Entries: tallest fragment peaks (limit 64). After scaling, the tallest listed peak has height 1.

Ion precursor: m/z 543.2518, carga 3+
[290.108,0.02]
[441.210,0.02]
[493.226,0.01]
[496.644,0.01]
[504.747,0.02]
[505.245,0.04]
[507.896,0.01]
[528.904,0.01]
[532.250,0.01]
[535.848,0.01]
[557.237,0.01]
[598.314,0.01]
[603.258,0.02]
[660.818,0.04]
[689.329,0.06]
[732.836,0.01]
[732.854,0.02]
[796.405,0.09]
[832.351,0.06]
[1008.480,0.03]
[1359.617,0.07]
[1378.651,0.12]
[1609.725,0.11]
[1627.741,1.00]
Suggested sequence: YSGPNTPDPTNTHAR, very likely, 90%
Mods: none | Theoretical neutral mass: 1626.7386 Da | Error: -3.1 ppm | Explained intensity: 78% | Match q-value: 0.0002 | Stretches of unproven order: P4-T6, P7-D8, P9-T10, N11-R15
Explained peaks: p 1627.741, y7 796.405, y13-H2O 1359.617, y13^2 689.329, b8 832.351, y12^2 660.818, y9 1008.480, y9^2 504.747, b3-H2O 290.108, y5 598.314, y14^2 732.836

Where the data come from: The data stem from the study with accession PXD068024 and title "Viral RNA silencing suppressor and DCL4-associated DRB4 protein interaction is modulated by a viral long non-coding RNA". Sample: Nicotiana benthamiana. Enzyme: trypsin.